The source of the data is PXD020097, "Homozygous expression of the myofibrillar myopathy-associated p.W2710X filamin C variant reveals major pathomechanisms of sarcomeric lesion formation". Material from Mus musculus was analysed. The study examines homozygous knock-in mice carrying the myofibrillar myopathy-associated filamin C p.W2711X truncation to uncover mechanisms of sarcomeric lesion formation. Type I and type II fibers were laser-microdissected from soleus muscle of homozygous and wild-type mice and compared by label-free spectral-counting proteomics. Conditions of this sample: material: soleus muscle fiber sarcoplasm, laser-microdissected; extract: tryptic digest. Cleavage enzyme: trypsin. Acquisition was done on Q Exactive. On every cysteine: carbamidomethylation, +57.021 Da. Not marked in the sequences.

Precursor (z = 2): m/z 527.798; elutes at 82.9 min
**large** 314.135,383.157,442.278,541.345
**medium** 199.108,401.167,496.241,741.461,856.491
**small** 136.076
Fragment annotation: b2+ (199.108), b3+ (314.135), b4-H2O+ (383.157), b4+ (401.167), y4+ (442.278), b5-H2O+ (496.241), y5+ (541.345), y7+ (741.461), y8+ (856.491)
Interpretation: (fo)-AVDSLVPIGR [90%]
Modified residues: formylation on the N-terminus; Share of listed intensity explained: 97%; Bond coverage: 5 of 9; Observed mass: 1053.581 Da; Order taken from the database: A1-V2, P7-R10